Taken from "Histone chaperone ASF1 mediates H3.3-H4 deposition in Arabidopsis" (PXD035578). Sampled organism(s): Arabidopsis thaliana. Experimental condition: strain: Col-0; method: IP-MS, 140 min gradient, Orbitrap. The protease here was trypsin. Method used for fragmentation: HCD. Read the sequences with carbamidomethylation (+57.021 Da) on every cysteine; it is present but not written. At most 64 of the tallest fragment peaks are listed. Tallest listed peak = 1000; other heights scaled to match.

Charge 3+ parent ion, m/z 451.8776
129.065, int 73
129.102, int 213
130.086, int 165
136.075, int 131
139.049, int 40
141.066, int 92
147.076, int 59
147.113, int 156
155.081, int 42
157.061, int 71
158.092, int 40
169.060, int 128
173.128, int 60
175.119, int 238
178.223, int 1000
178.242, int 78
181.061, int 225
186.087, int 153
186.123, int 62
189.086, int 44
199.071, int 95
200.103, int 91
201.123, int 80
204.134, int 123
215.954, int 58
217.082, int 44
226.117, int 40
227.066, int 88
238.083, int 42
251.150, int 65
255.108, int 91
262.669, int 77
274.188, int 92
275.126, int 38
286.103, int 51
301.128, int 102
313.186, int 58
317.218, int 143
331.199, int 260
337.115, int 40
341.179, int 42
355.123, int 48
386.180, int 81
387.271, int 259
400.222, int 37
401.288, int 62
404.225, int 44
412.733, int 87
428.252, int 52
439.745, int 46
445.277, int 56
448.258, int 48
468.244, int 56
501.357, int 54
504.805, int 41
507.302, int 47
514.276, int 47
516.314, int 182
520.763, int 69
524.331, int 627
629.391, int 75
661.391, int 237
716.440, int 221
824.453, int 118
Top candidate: (-17.03)-QDSSEYHHLVR (99%)
PTMs: cyclisation to pyroglutamate on the N-terminus
Formula: C58H84N18O20
Mass error: +0.0 ppm
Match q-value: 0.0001
Observed mass: 1352.611 Da
Order not fixed by the main ion series: Q1-D2, S4-E5
Explained peaks:
- 524.33: y_4
- 331.20: y_5^2
- 387.27: y_3
- 175.12: y_1
- 661.39: y_5
- 136.08: immonium Y
- 824.45: y_6
- 199.07: a_2
- 274.19: y_2
- 227.07: b_2
- 412.73: y_6^2
- 262.67: y_4^2
- 520.76: y_8^2
- 468.24: y_7-18^2
- 286.10: a_3
- 507.30: y_4-17
- 158.09: y_1-17